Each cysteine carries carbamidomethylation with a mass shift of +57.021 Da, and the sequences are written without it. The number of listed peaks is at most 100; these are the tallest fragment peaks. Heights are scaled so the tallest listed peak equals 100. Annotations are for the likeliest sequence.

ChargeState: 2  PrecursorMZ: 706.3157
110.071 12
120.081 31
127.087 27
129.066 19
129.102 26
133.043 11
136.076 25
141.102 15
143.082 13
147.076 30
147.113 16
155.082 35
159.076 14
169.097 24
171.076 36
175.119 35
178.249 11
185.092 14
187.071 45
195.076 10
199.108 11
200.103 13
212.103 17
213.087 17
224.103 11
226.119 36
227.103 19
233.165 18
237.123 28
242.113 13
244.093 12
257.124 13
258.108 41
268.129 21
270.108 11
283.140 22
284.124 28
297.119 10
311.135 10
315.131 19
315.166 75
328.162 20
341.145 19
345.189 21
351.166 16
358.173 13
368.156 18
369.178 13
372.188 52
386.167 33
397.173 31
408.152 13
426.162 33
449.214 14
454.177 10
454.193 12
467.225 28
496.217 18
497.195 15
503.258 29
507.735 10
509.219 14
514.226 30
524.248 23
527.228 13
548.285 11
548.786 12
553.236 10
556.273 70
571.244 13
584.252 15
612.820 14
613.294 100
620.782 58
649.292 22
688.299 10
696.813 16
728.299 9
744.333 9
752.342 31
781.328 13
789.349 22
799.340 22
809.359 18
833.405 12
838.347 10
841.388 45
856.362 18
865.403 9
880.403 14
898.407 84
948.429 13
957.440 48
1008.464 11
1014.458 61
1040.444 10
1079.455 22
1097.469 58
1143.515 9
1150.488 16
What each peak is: 147.076 y2+, 315.166 y4+, 372.188 y5+, 556.273 y7+, 613.294 y8+, 744.333 y9+, 841.388 y10+, 898.407 y11+, 187.071 b2+, 258.108 b3+, 315.131 b4+, 386.167 b5+, 514.226 b6+, 571.244 b7+, 799.340 b9+, 856.362 b10+, 1040.444 b12+, 1097.469 b13+, 129.066 y2-H2O+, 200.103 y3-H2O+, 880.403 y11-H2O+, 1008.464 y12-H2O+, 297.119 b4-H2O+, 368.156 b5-H2O+, 496.217 b6-H2O+, 497.195 b6-NH3+, 553.236 b7-H2O+, 781.328 b9-H2O+, 838.347 b10-H2O+, 1079.455 b13-H2O+, 159.076 a2+, 358.173 a5+, 224.103 int. GPS-H2O, 226.119 int. GPA, 242.113 int. GPS, 257.124 int. GAQ, 283.140 int. QGP, 328.162 int. AGAQ, 467.225 int. PSGPAG, 527.228 int. PMGPSG
Putative IDs: {"GEAGAQGPMGPSGPAGA": "confident, 99%"}
Formula: C57H90N18O22S; Theoretical neutral mass: 1410.6198 Da; Mass error: -2.1 ppm; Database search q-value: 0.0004; Protein match: Collagen alpha-1(II) chain (COL2A1, P02458); Protein positions: 1089-1105; Taxon: Homo sapiens; Observed mass: 1410.617 Da; Cleavage: one end was not made by the enzyme; Residues whose order the peaks leave open: G1-E2, P11-S12, P14-A15, G16-A17

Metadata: Species of origin: Homo sapiens. Sample conditions: material: intervertebral disc; extract: 4M guanidine hydrochloride extract, tryptic peptides; fraction: high pH reversed-phase fraction 2. Peptides were generated by digestion with trypsin. MS/MS on Orbitrap Fusion Lumos, fragmentation by HCD.